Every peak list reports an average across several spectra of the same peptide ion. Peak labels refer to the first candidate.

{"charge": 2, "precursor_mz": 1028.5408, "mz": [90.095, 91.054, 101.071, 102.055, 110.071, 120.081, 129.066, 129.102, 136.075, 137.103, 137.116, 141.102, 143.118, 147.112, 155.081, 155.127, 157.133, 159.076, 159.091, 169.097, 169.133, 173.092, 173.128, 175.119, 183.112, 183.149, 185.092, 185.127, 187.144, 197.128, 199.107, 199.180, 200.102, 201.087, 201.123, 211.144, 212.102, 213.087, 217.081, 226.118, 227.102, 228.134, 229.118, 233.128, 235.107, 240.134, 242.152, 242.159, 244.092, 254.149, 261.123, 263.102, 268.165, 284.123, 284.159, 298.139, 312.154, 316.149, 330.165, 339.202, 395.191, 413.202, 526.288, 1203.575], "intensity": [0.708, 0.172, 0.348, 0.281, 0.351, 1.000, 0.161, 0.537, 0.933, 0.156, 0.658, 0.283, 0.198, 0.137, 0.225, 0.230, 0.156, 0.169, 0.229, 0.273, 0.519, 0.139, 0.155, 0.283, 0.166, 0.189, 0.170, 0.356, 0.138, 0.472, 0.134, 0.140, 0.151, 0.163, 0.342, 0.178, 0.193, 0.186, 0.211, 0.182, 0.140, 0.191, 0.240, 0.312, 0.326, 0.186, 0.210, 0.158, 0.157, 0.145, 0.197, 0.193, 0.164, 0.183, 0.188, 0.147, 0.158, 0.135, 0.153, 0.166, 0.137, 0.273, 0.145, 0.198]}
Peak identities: 102.055 = E immonium; 169.133 = a2; 175.119 = y1; 197.128 = b2; 284.159 = b3; 395.191 = b4-18; 413.202 = b4; 526.288 = b5; 1203.575 = y11
Possible peptides:
- PVSELITLGENMGLENLAR: 90%
PTMs: none
Formula: C88H150N24O30S
Calculated monoisotopic mass: 2055.0670 Da
Intensity explained: 15%
Cleavages seen: 6 of 18
Residues whose order the peaks leave open: P1-V2, I6-L8, G9-A18

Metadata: The sample is from Escherichia coli. Precursors were fragmented using HCD.